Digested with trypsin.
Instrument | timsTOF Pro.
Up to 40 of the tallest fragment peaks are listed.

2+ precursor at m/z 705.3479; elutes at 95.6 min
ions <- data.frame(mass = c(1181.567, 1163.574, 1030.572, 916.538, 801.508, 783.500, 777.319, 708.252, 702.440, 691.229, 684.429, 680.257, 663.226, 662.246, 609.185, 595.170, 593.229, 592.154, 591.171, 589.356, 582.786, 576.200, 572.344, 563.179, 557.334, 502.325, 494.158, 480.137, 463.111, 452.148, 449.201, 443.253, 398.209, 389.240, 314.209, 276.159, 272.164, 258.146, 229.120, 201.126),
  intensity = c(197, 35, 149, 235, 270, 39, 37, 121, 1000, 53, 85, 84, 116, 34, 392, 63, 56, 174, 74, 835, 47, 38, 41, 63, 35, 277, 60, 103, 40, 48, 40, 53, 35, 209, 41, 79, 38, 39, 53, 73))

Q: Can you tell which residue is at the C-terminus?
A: K, lysine.

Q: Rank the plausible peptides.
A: DIC(+47.98)NDVLSLLEK
Probability correct: 90%

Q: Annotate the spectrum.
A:
mz,ion
276.159,y2+
389.240,y3+
502.325,y4+
589.356,y5+
702.440,y6+
801.508,y7+
916.538,y8+
1030.572,y9+
1181.567,y10+
229.120,b2+
494.158,b4+
609.185,b5+
708.252,b6+
258.146,y2-H2O+
684.429,y6-H2O+
783.500,y7-H2O+
1163.574,y10-H2O+
582.786,y10-NH3++
591.171,b5-H2O+
592.154,b5-NH3+
691.229,b6-NH3+
201.126,a2+
680.257,a6+
314.209,internal-LSL
443.253,internal-SLLE
480.137,internal-C(+47.98)NDV

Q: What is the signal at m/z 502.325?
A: The peak at m/z 502.325 is y4+: the last 4 residues (LLEK), charge 1+.

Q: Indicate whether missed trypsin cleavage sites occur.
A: No.

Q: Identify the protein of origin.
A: 14-3-3 protein zeta/delta (YWHAZ, P63104), residues 92 to 103.

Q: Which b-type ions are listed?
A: b2, b4, b5 and b6.